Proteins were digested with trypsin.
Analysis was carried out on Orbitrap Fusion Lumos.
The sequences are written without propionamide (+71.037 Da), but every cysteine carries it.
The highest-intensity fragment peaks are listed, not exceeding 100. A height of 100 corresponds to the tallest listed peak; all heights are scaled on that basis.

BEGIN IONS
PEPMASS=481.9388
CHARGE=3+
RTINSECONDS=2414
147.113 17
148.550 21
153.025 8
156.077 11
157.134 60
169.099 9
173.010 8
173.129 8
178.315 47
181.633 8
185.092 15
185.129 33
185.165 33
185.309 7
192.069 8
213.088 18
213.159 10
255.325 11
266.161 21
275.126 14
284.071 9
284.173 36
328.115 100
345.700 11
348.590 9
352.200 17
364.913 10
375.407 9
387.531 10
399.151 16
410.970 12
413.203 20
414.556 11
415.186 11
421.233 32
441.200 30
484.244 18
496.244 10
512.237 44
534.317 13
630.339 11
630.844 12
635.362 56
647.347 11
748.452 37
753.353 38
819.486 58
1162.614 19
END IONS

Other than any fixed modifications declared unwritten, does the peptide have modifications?
No reportable modification.

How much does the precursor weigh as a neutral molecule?
In daltons, 1442.795, from (m/z − 1.00728) × 3.

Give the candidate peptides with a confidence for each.
IAPDDIAITLHHK
Confidence in the match: secure

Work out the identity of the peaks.
147.113 y1; 157.134 a2; 185.129 b2; 266.161 y2-H2O; 284.173 y2; 328.115 int. PDD; 352.200 int. TLH; 399.151 int. APDD; 415.186 int. DDIA; 421.233 y3; 441.200 int. PDDI; 484.244 a5; 512.237 b5; 534.317 y4; 630.339 y11++; 630.844 y11++ M+1; 635.362 y5; 748.452 y6; 819.486 y7; 1162.614 y10

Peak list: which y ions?
y1, y2, y3, y4, y5, y6, y7, y10 and y11.

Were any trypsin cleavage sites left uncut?
There are none.